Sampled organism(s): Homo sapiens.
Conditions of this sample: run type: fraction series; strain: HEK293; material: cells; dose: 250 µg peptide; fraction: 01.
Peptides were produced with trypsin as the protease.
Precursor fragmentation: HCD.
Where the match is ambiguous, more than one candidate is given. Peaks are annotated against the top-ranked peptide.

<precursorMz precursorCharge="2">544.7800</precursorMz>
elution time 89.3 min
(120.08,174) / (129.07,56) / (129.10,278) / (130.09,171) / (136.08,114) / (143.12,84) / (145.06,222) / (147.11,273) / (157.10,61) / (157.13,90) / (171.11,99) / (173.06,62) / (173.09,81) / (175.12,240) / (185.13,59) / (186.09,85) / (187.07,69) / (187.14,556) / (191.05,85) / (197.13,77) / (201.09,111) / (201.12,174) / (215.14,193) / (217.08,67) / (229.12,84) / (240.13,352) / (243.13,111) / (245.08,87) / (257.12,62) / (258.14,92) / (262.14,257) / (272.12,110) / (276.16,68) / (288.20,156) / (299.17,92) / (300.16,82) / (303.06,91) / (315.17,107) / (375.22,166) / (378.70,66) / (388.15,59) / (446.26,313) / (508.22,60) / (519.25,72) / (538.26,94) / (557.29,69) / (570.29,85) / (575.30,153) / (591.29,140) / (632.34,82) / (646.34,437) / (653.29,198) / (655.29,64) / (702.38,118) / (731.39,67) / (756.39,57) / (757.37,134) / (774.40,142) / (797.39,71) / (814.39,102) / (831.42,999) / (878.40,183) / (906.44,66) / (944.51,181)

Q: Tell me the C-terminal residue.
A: It is lysine (K).

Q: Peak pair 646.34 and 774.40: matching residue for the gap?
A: The gap amounts to 128.06; the matching residue is glutamine (Q) at residue mass 128.06.

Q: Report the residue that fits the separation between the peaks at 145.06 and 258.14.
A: The peaks are 113.08 apart, matching leucine or isoleucine (L/I) with residue mass 113.08.

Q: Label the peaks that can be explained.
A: y(1)-H2O at 129.10; y(1)-NH3 at 130.09; int. LG-CO at 143.12; b(1) at 145.06; y(1) at 147.11; int. AL-CO at 157.13; int. LG at 171.11; int. AE-CO at 173.09; int. AL at 185.13; int. GQ at 186.09; int. AE at 201.09; int. LD-CO at 201.12; int. LD at 229.12; b(2)-H2O at 240.13; int. GQA at 257.12; b(2) at 258.14; y(2) at 262.14; int. AEA at 272.12; int. LGQ at 299.17; int. ALD at 300.16; b(3) at 315.17; y(3) at 375.22; y(7)-H2O^2+ at 378.70; y(4) at 446.26; y(5)-H2O at 557.29; y(5) at 575.30; y(6) at 646.34; y(7)-H2O at 756.39; y(7)-NH3 at 757.37; y(7) at 774.40; y(8)-NH3 at 814.39; y(8) at 831.42; y(9) at 944.51

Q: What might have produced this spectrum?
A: (carb)-TLGQAEALDK
P(correct): 99%